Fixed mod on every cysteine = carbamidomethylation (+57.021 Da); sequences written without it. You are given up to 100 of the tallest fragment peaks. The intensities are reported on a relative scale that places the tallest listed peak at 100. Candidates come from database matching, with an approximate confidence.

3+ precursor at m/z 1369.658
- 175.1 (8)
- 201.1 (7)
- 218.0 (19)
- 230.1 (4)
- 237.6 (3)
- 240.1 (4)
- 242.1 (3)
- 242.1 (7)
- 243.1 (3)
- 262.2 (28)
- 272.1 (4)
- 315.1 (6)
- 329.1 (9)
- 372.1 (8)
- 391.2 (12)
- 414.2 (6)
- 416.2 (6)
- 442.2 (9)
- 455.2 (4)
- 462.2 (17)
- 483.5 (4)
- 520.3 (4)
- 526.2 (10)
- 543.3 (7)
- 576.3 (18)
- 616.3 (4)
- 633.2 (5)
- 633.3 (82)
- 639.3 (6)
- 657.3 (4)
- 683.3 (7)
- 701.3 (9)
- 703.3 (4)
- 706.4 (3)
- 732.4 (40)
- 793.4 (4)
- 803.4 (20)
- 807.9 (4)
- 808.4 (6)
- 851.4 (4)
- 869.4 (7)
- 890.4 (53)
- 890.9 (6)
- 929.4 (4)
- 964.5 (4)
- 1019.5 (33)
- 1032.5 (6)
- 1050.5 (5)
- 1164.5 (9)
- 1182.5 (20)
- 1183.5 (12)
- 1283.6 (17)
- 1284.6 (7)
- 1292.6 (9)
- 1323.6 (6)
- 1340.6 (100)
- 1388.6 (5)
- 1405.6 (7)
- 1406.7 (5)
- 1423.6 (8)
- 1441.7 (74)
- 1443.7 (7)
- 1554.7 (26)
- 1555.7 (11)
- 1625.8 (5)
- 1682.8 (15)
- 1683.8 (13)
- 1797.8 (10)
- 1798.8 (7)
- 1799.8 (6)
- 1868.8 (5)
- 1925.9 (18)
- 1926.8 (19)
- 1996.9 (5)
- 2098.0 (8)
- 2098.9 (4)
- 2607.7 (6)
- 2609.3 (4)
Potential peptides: no peptide assigned
Observed mass: 4105.952 Da

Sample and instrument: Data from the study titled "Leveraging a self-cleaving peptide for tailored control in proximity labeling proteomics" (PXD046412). Organism of origin: Homo sapiens. Sample conditions: material: cells; extract: streptavidin pull-down of biotinylated proteins. Digested with trypsin. Tandem mass spectra were obtained on Q Exactive HF. Low-resolution MS/MS; allow 0.5 m/z on fragment masses.